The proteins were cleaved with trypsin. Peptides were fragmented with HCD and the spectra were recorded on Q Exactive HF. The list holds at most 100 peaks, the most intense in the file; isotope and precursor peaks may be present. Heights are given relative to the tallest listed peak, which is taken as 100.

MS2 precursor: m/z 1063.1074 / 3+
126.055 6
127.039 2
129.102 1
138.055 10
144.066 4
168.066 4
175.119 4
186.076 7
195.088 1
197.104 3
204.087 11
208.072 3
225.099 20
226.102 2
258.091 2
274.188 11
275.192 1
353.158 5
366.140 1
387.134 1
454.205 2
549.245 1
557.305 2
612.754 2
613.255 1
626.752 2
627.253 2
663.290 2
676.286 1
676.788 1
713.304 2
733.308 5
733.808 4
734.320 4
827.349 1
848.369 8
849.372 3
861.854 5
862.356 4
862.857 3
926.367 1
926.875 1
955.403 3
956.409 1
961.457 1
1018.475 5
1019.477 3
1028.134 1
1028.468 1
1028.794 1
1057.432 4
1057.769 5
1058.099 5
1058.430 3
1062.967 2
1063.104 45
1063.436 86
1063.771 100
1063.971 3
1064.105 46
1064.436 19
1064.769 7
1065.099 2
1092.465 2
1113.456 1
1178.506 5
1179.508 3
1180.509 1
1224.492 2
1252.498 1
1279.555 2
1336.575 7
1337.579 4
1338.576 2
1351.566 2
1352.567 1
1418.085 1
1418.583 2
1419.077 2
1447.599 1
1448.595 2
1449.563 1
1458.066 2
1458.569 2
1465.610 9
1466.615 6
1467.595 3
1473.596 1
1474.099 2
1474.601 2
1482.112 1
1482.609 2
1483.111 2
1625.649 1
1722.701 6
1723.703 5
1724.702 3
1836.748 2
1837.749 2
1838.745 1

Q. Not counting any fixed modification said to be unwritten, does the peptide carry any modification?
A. Yes. Modification list: carbamidomethylation on C5, carbamidomethylation on C10, carbamidomethylation on C14, carbamidomethylation on C18 and carbamidomethylation on C24.

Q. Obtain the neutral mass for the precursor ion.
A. The value is 3186.300 Da, the product of (m/z − 1.00728) and 3.

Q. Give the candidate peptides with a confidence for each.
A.
1. SHQTC(cam)VNQHC(cam)VNPC(cam)EGTC(cam)GINANC(cam)DVR 99%

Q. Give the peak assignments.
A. 175.119: y1, 197.104: a2, 225.099: b2, 226.102: b2 13C, 258.091: internal PC(cam), 274.188: y2, 275.192: y2 13C, 353.158: b3, 387.134: internal PC(cam)E, 454.205: b4, 549.245: y4, 626.752: b10++, 627.253: b10++ 13C, 663.290: y5, 676.286: b11++, 676.788: b11++ 13C, 713.304: b6, 733.308: b12++, 733.808: b12++ 13C, 827.349: b7, 848.369: y7, 849.372: y7 13C, 861.854: b14++, 862.356: b14++ 13C, 862.857: b14++ 13C2, 926.367: b15++, 926.875: b15++ 13C, 955.403: b8, 956.409: b8 13C, 961.457: y8, 1018.475: y9, 1019.477: y9 13C, 1057.432: precursor-NH3+++, 1057.769: precursor-NH3+++ 13C, 1058.099: precursor-NH3+++ 13C2, 1058.430: precursor-NH3+++ 13C3, 1063.104: precursor+++, 1063.436: precursor+++ 13C, 1063.771: precursor+++ 13C2, 1064.105: precursor+++ 13C3, 1092.465: b9, 1178.506: y10, 1179.508: y10 13C, 1180.509: y10 13C2, 1252.498: b10, 1279.555: y11, 1336.575: y12, 1337.579: y12 13C, 1338.576: y12 13C2, 1351.566: b11, 1352.567: b11 13C, 1418.085: y24++, 1418.583: y24++ 13C, 1419.077: y24++ 13C2, 1447.599: b12-H2O, 1448.595: b12-H2O 13C, 1465.610: b12, 1466.615: b12 13C, 1473.596: y25-NH3++, 1474.099: y25-NH3++ 13C, 1474.601: y25-NH3++ 13C2, 1482.112: y25++, 1482.609: y25++ 13C, 1483.111: y25++ 13C2, 1625.649: y14, 1722.701: b14, 1723.703: b14 13C, 1724.702: b14 13C2, 1836.748: y16, 1837.749: y16 13C, 1838.745: y16 13C2